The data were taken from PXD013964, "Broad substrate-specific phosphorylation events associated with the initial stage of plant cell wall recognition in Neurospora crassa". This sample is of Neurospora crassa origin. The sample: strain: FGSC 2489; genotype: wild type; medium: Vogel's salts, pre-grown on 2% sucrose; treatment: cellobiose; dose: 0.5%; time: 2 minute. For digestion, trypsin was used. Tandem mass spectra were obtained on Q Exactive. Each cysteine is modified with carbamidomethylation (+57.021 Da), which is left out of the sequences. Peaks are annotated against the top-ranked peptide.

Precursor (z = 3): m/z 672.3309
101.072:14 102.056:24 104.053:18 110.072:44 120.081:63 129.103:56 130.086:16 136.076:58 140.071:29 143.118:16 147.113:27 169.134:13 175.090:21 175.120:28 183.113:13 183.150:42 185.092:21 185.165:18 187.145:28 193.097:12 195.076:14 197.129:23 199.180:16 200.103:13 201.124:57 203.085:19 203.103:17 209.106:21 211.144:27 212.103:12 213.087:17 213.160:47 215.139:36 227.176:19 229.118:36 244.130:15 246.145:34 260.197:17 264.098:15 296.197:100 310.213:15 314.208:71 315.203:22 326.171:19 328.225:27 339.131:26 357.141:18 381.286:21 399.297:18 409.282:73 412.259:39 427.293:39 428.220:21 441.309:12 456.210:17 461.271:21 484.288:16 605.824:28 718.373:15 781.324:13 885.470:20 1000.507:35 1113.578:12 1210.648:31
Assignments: 102.06 -> a1+, 104.05 -> imm. M, 110.07 -> imm. H, 129.10 -> y1-H2O+, 130.09 -> y1-NH3+, 147.11 -> y1+, 203.10 -> a2+, 213.09 -> b2-H2O+, 244.13 -> int(SGV), 260.20 -> y2+, 326.17 -> int(PLD), 357.14 -> b4-H2O+, 456.21 -> b5-H2O+, 484.29 -> y4+, 605.82 -> y11++, 885.47 -> y8+, 1000.51 -> y9+, 1210.65 -> y11+
Leading candidate: ETSGVMAEPLDSSNLSHLK
Reliability: probable
Mods: none
Formula: C84H139N23O32S
Error: +1.6 ppm
Backbone bonds with an ion: 6 of 18
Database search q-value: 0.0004
From protein: Ubiquitin-conjugating enzyme E2 1 (NCU01225, Q1K827)
Residues: 21-39
Observed mass: 2013.971 Da
Order not shown by the fragments: E1-E8, P9-L10, S12-L15, S16-H17